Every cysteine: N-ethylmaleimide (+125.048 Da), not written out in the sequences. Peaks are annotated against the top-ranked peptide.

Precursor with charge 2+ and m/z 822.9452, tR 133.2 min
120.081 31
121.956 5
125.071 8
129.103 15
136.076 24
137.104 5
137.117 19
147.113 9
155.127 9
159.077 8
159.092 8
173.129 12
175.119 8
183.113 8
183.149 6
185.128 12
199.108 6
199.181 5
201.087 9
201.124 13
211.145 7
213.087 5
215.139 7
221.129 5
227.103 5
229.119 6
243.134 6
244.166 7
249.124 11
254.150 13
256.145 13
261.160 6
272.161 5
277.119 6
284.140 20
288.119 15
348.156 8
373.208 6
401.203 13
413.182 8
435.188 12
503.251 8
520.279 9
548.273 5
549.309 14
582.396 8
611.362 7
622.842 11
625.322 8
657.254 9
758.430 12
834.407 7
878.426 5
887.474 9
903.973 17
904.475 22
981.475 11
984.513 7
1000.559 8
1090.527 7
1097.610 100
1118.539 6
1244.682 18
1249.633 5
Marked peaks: 120.081 (imm(F)), 137.117 (y1-H2O), 155.127 (y1), 159.077 (int SA), 173.129 (a2), 183.113 (b2-H2O), 183.149 (int PL-CO), 201.087 (int AE), 201.124 (b2), 211.145 (int PL), 215.139 (int LE-CO), 243.134 (int LE), 244.166 (a3), 249.124 (int EF-CO), 254.150 (b3-H2O), 272.161 (b3), 277.119 (int EF), 288.119 (int SAE), 348.156 (int AEF), 373.208 (a4), 401.203 (b4), 435.188 (int SAEF), 520.279 (a5), 548.273 (b5), 549.309 (y10²⁺), 611.362 (y6), 622.842 (y11²⁺), 758.430 (y7), 887.474 (y8), 1000.559 (y9), 1097.610 (y10), 1244.682 (y11)
Best hit: LSAEFPLEFGVNSVK[Label:13C(6)15N(2)]
Confidence: 0.99
Formula: C70[13C]6H117N15[15N]2O23; Share of listed intensity explained: 59%; Bond coverage: 9 of 14; Protein match: ADP-ribosylarginine hydrolase CG2909 (CG2909, Q9W2W5); Residues: 52-66; Species: Drosophila melanogaster; Measured neutral mass: 1643.876 Da; Residues whose order the peaks leave open: L1-S2, G10-V14

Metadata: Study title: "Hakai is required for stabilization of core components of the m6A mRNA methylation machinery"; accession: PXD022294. The biological material was derived from Drosophila melanogaster. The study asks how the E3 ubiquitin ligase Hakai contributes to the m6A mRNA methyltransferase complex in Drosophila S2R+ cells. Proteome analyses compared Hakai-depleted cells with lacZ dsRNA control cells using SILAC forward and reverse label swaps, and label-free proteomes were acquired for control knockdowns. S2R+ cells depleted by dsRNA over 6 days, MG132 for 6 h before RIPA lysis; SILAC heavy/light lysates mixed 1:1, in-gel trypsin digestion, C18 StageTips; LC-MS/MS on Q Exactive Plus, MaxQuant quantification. Experimental condition: strain: S2R+; material: cells; silac mix: Hakai knockdown (heavy) vs lacZ control knockdown (light), forward. The protease used was trypsin. Setup: Q Exactive Plus, HCD.